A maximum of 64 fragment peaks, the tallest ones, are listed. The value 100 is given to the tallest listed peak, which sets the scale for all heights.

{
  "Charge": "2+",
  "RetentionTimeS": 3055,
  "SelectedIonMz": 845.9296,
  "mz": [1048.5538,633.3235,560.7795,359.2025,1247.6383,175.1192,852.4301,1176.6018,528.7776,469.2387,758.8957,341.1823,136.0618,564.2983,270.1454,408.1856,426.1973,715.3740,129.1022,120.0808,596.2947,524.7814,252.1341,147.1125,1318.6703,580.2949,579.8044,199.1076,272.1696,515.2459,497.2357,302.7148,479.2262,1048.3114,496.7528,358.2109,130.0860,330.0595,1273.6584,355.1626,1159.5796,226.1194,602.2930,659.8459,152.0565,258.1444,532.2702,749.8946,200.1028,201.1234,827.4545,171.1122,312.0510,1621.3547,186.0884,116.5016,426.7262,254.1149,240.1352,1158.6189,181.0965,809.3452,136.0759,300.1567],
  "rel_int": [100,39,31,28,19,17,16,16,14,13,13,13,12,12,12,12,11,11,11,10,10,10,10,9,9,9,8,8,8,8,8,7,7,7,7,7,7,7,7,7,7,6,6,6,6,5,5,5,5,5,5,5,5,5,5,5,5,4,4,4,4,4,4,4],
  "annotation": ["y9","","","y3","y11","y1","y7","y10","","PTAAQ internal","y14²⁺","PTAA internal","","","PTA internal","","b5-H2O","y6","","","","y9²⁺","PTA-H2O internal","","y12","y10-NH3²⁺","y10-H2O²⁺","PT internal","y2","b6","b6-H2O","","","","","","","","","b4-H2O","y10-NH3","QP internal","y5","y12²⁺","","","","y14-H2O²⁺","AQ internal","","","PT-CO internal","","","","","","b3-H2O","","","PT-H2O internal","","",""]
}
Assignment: SSPTAAQPVHIQDSPR, probability 0.99
PTMs: none; Elemental formula: C71H115N23O25; Matched intensity: 58%; Bonds covered: 11 of 15; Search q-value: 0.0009; Protein: PDZ and LIM domain protein Zasp (alp-1, G5EFL5); Position in protein: 290-305; Precursor neutral mass: 1689.845 Da

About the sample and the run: Species listed for the study: Caenorhabditis elegans and Homo sapiens. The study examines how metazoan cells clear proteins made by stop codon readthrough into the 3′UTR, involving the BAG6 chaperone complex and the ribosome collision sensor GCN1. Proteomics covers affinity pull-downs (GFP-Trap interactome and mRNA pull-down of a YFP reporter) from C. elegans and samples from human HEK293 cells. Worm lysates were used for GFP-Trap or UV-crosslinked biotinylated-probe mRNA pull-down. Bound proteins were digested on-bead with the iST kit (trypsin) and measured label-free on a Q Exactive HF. Digestion was done with trypsin. The spectra come from Q Exactive HF, and fragmentation was by HCD.